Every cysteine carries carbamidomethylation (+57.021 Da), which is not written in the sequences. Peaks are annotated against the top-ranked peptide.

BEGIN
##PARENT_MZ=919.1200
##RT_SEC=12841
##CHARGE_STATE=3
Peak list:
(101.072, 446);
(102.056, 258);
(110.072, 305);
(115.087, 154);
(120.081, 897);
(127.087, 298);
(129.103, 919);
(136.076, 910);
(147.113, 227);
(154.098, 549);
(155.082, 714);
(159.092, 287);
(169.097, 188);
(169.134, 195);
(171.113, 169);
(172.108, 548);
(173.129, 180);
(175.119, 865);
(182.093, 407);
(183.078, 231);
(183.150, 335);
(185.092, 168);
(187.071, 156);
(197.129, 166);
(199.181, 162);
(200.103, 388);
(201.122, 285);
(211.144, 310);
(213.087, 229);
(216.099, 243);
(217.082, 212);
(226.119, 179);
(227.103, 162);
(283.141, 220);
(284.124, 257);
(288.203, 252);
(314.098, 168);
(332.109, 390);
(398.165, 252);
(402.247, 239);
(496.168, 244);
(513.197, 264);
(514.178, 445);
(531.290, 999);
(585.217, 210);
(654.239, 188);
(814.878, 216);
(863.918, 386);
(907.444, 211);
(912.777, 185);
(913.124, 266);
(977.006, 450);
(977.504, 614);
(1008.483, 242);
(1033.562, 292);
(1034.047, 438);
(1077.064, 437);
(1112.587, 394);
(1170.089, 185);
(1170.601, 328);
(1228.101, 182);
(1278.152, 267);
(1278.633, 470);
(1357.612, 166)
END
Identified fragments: y1 175.119; y2 288.203; y3 402.247; y4 531.290; y8 1008.483; y10 1357.612; y13(2+) 863.918; y15(2+) 977.006; y16(2+) 1033.562; y17(2+) 1077.064; y18(2+) 1112.587; y19(2+) 1170.089; y21(2+) 1278.152; b2 200.103; b2-H2O 182.093; b2-NH3 183.078; b3-H2O 283.141; b3-NH3 284.124; b4-H2O 398.165; b5-H2O 513.197; b5-NH3 514.178; b6-NH3 585.217; a1 101.072; a2 172.108; prec-H2O(3+) 912.777; prec-NH3(3+) 913.124; int(SL-CO) 173.129; int(DA) 187.071; int(SL) 201.122; int(SQ) 216.099; int(TD) 217.082; int(TDD-H2O) 314.098; int(TDD) 332.109; immonium E 102.056; immonium F 120.081; immonium Y 136.076; immonium W 159.092; y15(2+) 13C 977.504; y19(2+) 13C 1170.601
Ranking:
#1 QATDDASLLIVNRYWSQFDENIR via the M+1 peak: 90%
Calculated mass: 2753.3409 Da
Explained intensity: 66%
Cleavages seen: 13 of 22
Precursor neutral mass: 2754.338 Da (M+1 peak)
Residues the ladder does not order: Q1-A2, T3-D4, V11-R13, Y14-W15, S16-D19

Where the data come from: This sample is of Homo sapiens origin. The proteins were cleaved with trypsin. Spectra were acquired by HCD fragmentation.